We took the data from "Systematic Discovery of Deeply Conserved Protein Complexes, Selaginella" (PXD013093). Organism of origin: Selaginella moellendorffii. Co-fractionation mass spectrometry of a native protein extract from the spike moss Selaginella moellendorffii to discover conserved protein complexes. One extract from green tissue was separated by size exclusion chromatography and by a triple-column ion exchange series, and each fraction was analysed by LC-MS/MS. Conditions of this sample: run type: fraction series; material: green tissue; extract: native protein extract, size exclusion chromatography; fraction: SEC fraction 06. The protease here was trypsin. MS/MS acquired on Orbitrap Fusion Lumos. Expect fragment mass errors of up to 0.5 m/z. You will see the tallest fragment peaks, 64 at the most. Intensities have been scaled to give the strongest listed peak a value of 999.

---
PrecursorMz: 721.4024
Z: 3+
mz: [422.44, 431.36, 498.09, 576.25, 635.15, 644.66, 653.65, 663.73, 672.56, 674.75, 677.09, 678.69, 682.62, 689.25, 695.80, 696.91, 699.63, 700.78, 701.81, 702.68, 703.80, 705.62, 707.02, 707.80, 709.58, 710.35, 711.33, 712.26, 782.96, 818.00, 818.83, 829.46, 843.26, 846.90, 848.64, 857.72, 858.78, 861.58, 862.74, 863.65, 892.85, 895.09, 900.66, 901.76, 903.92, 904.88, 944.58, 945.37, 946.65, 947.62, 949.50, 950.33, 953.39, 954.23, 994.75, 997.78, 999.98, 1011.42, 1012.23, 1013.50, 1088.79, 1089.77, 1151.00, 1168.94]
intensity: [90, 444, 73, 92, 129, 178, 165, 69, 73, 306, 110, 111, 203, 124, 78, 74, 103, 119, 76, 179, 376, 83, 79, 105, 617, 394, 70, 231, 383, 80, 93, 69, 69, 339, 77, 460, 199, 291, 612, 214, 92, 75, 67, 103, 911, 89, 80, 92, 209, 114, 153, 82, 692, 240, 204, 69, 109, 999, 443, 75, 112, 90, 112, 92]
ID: EKVNGATVNVGVHPSNVVITK, near certain
Molecular formula: C94H160N28O30
Monoisotopic mass: 2161.1855 Da
Backbone bonds with an ion: 8 of 20
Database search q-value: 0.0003
Source protein: KOW domain-containing protein (SELMODRAFT_227399, D8QWN3)
Organism: Selaginella moellendorffii
Neutral mass: 2161.185 Da
Peaks accounted for:
y11²⁺ or b12-H2O²⁺: 576.25
b13-H2O²⁺: 644.66
b13²⁺: 653.65
y20³⁺: 678.69
y13²⁺ or b7-H2O: 682.62
y16²⁺: 818.00
b17-H2O²⁺: 843.26
y17²⁺: 846.90
y8: 857.72
y8 isotope: 858.78
b18-H2O²⁺: 892.85
b18²⁺: 901.76
y18²⁺: 903.92
y19²⁺: 953.39
y9: 994.75
b12: 1168.94